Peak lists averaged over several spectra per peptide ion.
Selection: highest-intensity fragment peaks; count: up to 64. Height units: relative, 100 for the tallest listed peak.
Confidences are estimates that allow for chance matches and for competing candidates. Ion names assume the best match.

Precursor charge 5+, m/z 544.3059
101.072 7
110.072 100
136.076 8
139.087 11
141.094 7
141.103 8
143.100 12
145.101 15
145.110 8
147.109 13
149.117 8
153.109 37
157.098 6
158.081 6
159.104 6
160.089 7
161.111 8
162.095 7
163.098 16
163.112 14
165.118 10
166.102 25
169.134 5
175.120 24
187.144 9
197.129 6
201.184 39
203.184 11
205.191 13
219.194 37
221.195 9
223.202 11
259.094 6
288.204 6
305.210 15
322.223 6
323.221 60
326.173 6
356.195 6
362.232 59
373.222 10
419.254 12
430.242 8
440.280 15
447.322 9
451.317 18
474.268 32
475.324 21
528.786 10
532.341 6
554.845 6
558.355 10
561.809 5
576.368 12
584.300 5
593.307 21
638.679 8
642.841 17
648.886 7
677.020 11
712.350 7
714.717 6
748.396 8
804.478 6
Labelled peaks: 451.317 -> y1 +K(itraq8); 362.232 -> b1 +(itraq8)-G; 475.324 -> b2 +I; 576.368 -> b3 +T; 804.478 -> b5 +LD; 558.355 -> b3-H2O; 447.322 -> a2; 136.076 -> immonium Y; 305.210 -> whole tag
Sequences that fit:
1) (itraq8)-GITLDIYAGEMVAIVGASGSGK(itraq8) - tentative

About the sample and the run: Source organism: Escherichia coli. The experiment used HCD for fragmentation.